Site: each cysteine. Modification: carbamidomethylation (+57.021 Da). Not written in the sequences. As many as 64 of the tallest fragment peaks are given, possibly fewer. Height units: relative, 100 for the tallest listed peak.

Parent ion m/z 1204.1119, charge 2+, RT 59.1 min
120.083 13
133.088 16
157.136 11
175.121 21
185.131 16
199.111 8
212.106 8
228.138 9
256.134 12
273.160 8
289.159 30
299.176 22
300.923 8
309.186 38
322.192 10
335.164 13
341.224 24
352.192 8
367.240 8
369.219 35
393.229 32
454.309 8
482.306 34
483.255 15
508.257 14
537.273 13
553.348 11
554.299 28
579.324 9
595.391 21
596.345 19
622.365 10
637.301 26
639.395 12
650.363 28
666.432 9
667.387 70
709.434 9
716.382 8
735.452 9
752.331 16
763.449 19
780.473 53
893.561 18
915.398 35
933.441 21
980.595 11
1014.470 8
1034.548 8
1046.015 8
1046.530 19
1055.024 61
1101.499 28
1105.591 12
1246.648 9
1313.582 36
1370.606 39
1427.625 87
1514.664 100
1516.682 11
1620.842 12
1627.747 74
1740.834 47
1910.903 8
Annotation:
y14 1514.664
y13 1427.625
y15 1627.747
b7 667.387
y20^2 1055.024
b8 780.473
y16 1740.834
y12 1370.606
y11 1313.582
internal PTGI 369.219
y7 915.398
internal PTGII 482.306
y3 393.229
b7-NH3 650.363
y9 1101.499
b6 554.299
y5 637.301
b3 299.176
y1 175.121
internal PTGIIL 595.391
b8-NH3 763.449
b9 893.561
y6 752.331
b2 185.131
y4 508.257
Imm-F 120.083
b6-NH3 537.273
internal PTG 256.134
a7 639.395
b10 980.595
a2 157.136
y2 322.192
internal LN 228.138
y20-H2O^2 1046.015
internal PT 199.111
internal NP 212.106
y8 1014.470
Leading candidate: ALNPTGIILSGGPN[Deamidated]SVYDEDAFR (prob. 98%)
Monoisotopic mass: 2406.1703 Da
Precursor error: +16.2 ppm
Explained intensity: 75%
Protein: GMP synthase [glutamine-hydrolyzing] (guaA, A0A1D2LS55)
Position in protein: 45-67
Species: Brochothrix thermosphacta
Neutral mass: 2406.209 Da
Order not fixed by the main ion series: A1-L2, P4-G6, P13-N14

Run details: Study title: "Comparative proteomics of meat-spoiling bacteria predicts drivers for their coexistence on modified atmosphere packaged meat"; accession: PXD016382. Sample conditions: material: bacterial cells; medium: meat simulation medium; time: exponential growth phase. Protease for the digest: trypsin. The measurements used Q Exactive HF-X as the mass spectrometer and HCD for fragmentation.